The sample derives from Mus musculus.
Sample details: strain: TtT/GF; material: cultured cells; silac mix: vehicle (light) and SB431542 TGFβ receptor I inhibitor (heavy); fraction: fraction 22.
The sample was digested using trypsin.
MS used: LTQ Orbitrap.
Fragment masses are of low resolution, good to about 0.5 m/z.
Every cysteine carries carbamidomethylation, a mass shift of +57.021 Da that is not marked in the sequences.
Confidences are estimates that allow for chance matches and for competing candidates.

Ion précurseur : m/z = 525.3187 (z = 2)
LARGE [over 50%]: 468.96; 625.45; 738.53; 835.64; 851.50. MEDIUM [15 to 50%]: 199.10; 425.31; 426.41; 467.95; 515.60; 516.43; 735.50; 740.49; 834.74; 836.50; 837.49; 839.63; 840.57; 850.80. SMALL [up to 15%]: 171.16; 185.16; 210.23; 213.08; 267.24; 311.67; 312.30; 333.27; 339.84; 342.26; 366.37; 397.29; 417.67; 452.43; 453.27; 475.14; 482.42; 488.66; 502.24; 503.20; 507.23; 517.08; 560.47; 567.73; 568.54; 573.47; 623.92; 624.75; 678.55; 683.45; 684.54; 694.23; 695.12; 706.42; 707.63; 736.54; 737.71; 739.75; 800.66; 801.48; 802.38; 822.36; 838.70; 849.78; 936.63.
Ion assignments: 210.23 y2, 366.37 y4, 453.27 y5, 625.45 y7, 738.53 y8, 851.50 y9, 199.10 b2, 312.30 b3, 425.31 b4, 482.42 b5, 840.57 b9, 171.16 a2, 397.29 a4
Best hit: VVLIGDSGVGK(+6) (confidence 0.99)
Modified residues: a heavy SILAC label on K11 | Formula: C40[13C]6H82N12O15 | Precursor mass error: +0.4 ppm | Share of listed intensity explained: 37%